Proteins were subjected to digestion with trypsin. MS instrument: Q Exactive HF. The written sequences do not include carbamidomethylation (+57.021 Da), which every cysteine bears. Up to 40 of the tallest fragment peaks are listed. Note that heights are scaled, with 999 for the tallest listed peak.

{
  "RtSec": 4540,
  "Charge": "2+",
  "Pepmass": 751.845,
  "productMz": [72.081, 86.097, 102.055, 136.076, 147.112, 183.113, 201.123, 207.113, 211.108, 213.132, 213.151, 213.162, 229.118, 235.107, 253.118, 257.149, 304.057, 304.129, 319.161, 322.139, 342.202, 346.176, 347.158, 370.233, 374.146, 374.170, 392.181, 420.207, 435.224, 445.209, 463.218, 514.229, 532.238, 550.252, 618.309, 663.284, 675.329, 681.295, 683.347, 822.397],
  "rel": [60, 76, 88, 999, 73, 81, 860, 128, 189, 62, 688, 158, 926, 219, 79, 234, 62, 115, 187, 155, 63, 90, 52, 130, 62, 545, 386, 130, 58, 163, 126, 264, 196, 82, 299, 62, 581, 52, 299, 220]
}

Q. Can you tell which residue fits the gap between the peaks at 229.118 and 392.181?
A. Taking the difference yields 163.063, in agreement with tyrosine (Y), residue mass 163.063.

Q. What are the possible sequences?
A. EVYASMFGPTTGDK, probability 99%

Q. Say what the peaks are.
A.
136.076 Y immonium
229.118 b2
201.123 a2
675.329 y7
374.170 b3-H2O
392.181 b3
618.309 y6
822.397 y8
235.107 int. YA
532.238 b5-H2O
211.108 b2-H2O
319.161 y3
445.209 b4-H2O
322.139 int. YAS
420.207 y4
207.113 int. YA-CO
463.218 b4
304.129 int. YAS-H2O
102.055 a1
550.252 b5
147.112 y1
663.284 b6-H2O
72.081 V immonium
435.224 a4
681.295 b6

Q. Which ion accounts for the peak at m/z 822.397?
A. That's y8 at m/z 822.397, in other words the last 8 residues (FGPTTGDK), charge 1+.